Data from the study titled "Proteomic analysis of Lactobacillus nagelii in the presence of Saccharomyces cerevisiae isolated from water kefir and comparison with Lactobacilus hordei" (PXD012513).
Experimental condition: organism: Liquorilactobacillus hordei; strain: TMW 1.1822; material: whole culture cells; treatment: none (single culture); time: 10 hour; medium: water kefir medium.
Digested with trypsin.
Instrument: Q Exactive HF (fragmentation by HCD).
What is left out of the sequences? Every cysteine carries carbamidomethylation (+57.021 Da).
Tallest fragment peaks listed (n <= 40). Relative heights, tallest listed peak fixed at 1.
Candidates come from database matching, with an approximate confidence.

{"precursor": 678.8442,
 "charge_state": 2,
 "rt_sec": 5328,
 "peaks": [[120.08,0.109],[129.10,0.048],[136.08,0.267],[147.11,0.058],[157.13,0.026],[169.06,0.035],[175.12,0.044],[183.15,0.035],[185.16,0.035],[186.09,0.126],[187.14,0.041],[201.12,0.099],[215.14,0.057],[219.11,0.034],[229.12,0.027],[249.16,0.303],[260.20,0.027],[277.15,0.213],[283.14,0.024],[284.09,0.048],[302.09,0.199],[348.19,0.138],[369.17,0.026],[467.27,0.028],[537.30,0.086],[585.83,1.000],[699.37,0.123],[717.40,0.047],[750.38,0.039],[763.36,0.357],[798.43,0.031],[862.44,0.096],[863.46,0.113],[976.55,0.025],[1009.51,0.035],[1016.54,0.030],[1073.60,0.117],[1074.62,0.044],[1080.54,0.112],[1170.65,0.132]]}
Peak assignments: {"147.11": "y1+", "763.36": "y7+", "862.44": "y8+", "1009.51": "y9+", "1080.54": "y10+", "277.15": "b2+", "348.19": "b3+", "129.10": "y1-H2O+", "699.37": "y7-CH4SO+", "1016.54": "y10-CH4SO+", "249.16": "a2+", "120.08": "Imm-F", "136.08": "Imm-Y"}
Putative IDs: {"YLAFVPM[Oxidation]SGVEK": "strong"}
Modifications: oxidation on M7 | Theoretical neutral mass: 1355.6795 Da | Share of listed intensity explained: 43%